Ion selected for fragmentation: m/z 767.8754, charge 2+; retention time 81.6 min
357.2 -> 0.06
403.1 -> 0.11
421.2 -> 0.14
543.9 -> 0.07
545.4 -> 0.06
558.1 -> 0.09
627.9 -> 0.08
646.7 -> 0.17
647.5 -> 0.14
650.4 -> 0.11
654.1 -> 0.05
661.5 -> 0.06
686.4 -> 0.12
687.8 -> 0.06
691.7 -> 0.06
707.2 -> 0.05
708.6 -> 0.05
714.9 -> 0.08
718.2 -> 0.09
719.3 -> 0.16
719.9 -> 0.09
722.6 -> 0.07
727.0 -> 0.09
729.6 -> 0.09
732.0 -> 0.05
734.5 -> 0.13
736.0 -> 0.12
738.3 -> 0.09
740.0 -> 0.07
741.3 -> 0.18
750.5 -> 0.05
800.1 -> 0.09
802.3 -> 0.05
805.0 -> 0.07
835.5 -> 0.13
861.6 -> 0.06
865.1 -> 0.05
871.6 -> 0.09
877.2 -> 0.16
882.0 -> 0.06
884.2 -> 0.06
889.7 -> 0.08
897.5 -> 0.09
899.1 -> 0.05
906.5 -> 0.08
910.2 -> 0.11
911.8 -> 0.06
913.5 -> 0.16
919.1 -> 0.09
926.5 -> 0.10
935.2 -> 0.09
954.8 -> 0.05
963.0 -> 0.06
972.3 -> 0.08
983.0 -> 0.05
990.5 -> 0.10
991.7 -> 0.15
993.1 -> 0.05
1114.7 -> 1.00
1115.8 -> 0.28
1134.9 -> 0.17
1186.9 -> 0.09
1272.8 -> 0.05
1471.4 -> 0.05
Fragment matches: 403.1 = b4-H2O, 421.2 = b4, 545.4 = y5, 558.1 = y10^2+, 627.9 = y12-H2O^2+, 990.5 = b9, 1114.7 = y10, 1115.8 = y10 M+1, 1272.8 = y12
Match: M[Oxidation]DGTPEEITTLVGR (0.90)
Theoretical neutral mass: 1533.7345 Da; Precursor mass error: +1.2 ppm; Cleavages seen: 3 of 13; Source protein: PRC-barrel domain-containing protein (FQA18_03275, A0A558GE15); Residues: 1-14; Measured neutral mass: 1533.736 Da; Stretches of unproven order: M1-D2, G3-T4, P5-T9, T10-R14

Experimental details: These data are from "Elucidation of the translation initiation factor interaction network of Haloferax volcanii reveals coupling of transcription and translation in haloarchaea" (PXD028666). Organism: Haloferax volcanii. Sample conditions: material: cytoplasmic extract, nickel affinity eluate; extract: His6-tag co-affinity isolation, tryptic digest. Protein digestion was performed with trypsin. Peptides were fragmented with CID and the spectra were recorded on LTQ Orbitrap Velos. The fragment scans are low resolution (about ±0.5 m/z).